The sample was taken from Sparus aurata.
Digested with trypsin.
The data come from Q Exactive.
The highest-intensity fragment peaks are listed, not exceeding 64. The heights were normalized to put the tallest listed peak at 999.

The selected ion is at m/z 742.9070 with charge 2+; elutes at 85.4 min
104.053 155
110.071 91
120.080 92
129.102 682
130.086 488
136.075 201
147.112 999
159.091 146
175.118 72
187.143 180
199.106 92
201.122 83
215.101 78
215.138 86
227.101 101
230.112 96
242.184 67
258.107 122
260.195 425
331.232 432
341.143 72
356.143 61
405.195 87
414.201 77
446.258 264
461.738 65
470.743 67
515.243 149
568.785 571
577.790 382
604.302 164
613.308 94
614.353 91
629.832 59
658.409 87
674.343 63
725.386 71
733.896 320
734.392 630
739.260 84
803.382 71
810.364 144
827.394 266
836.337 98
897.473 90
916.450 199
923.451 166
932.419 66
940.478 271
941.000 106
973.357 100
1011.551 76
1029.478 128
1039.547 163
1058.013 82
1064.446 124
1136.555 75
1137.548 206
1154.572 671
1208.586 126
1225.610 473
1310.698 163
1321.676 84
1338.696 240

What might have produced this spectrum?
QEALRNDLVDALK - 99%

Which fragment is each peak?
147.112 y1, 129.102 y1-H2O, 1154.572 b10, 734.392 prec-NH3(2+), 568.785 b10-H2O(2+), 130.086 y1-NH3, 1225.610 b11, 331.232 y3, 260.195 y2, 577.790 b10(2+), 733.896 prec-H2O(2+), 940.478 b8, 827.394 b7, 446.258 y4, 1338.696 b12, 1137.548 b10-NH3, 923.451 b8-NH3, 604.302 b11-H2O(2+), 1039.547 b9, 1310.698 a12, 810.364 b7-NH3, 1208.586 b11-NH3, 258.107 b2, 230.112 a2, 613.308 b11(2+), 614.353 y11(2+), 658.409 y6, 405.195 b7-H2O(2+), 1321.676 b12-NH3, 215.101 int(VD), 414.201 b7(2+), 1011.551 a9, 1136.555 b10-H2O, 242.184 y2-H2O, 470.743 b8(2+), 461.738 b8-H2O(2+)

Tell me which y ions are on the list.
y1, y2, y3, y4, y6 and y11.

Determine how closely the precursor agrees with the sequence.
Using the theoretical m/z of 742.9070, one obtains an error of 0.0 ppm.

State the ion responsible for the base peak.
What appears at m/z 147.112 is y1, namely the last residue (K), charge 1+.

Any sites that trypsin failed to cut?
Yes; the enzyme missed 1, after R5.